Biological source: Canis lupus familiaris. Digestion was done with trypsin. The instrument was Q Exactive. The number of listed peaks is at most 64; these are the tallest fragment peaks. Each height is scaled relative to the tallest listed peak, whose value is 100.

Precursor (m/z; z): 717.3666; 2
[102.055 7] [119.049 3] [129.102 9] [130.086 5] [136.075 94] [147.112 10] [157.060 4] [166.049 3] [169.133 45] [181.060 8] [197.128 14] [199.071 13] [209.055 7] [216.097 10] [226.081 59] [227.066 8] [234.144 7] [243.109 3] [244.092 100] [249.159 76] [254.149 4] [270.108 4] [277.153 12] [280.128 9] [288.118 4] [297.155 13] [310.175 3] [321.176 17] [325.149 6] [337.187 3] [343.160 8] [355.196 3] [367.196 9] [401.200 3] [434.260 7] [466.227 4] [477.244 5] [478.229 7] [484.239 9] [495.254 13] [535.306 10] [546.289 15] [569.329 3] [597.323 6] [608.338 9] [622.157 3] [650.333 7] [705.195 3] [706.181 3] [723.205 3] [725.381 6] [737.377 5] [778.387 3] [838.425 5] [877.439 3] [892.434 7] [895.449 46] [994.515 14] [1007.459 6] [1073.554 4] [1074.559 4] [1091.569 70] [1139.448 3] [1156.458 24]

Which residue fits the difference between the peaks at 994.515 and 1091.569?
The spacing of 97.054 matches proline (P), whose residue mass is 97.053.

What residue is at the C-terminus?
Lysine [K].

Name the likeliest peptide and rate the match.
{"ENVPVGTEIQGYK": "99%"}

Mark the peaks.
147.11	y1 +K
310.18	y2 +Y
367.20	y3 +G
495.25	y4 +Q
608.34	y5 +I
737.38	y6 +E
838.43	y7 +T
895.45	y8 +G
994.52	y9 +V
1091.57	y10 +P
546.29	y10++
244.09	b2 +EN
343.16	b3 +V
129.10	y1-H2O
130.09	y1-NH3
477.24	y4-H2O
478.23	y4-NH3
877.44	y8-H2O
1073.55	y10-H2O
226.08	b2-H2O
227.07	b2-NH3
325.15	b3-H2O
102.06	a1
216.10	a2
169.13	internal-VP-CO
197.13	internal-VP
254.15	internal-PVG
270.11	internal-GTE-H2O
288.12	internal-GTE
355.20	internal-PVGT
401.20	internal-GTEI
484.24	internal-PVGTE
597.32	internal-PVGTEI
136.08	immonium Y
1074.56	y10-H2O 13C

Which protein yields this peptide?
Desmocollin 1 (DSC2, A0A8C0LTT0), residues 481 to 493 (not unique: other genes encoding it, 1).

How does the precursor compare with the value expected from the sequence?
The calculated value is m/z 717.3672, and the resulting error is -0.8 ppm.

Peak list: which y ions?
y1, y2, y3, y4, y5, y6, y7, y8, y9 and y10.